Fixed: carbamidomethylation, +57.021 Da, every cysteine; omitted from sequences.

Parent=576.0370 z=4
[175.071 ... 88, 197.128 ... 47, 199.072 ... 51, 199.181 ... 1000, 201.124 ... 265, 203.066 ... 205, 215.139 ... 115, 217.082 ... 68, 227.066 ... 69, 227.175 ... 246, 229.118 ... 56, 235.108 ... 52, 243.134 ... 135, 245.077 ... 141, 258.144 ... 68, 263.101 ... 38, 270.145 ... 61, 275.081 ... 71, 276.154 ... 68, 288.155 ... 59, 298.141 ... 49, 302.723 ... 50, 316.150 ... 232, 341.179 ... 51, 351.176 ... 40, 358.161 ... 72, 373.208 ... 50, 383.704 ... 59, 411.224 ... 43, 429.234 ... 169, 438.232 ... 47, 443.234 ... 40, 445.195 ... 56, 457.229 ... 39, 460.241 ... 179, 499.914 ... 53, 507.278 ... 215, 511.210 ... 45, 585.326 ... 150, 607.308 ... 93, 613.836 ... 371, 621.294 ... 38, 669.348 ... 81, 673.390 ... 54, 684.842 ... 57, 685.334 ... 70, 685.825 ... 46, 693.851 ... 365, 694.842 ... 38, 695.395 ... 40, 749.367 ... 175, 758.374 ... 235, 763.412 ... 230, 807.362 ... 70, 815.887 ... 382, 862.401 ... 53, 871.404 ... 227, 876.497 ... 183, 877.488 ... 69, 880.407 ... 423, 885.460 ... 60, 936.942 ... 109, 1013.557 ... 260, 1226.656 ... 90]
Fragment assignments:
  175.071 int SD-CO
  199.072 int SE-H2O
  199.181 a2
  201.124 int IS
  203.066 int SD
  215.139 int IE-CO
  217.082 int SE
  227.066 int ED-H2O
  227.175 b2
  229.118 int DI
  243.134 int IE
  245.077 int ED
  258.144 y2-H2O
  275.081 int CGG
  276.154 y2
  298.141 int ISD-H2O
  316.150 int ISD
  351.176 int GGVH
  358.161 int DIE
  373.208 y6-H2O 2+
  411.224 b4-H2O
  429.234 b4
  445.195 int SDIE
  460.241 y4
  507.278 y8 2+
  585.326 y10 2+
  607.308 y5
  613.836 y11 2+
  684.842 y12-H2O 2+
  685.334 y12-NH3 2+
  693.851 y12 2+
  749.367 y13-H2O 2+
  758.374 y13 2+
  763.412 y6
  807.362 y14-NH3 2+
  815.887 y14 2+
  871.404 y15-H2O 2+
  876.497 y7
  880.407 y15 2+
  936.942 y16 2+
  1013.557 y8
  1226.656 y11
Matches: {"LISDIEDECGGVHIRFPSEK": "almost certain"}
Modified residues: only the fixed ones | Molecular formula: C99H157N27O34S | Mass error: +3.6 ppm | Matched intensity: 87% | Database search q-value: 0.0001 | Protein match: K Homology domain-containing protein (vgln-1, Q17832) | Position in protein: 658-677 | Taxon: Caenorhabditis elegans | Observed mass: 2300.119 Da

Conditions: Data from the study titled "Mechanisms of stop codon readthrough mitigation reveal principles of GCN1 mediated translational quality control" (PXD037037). Species in the dataset: Caenorhabditis elegans and Homo sapiens. Digest: trypsin. The peptide ions were fragmented by HCD; the mass spectrometer was Q Exactive HF.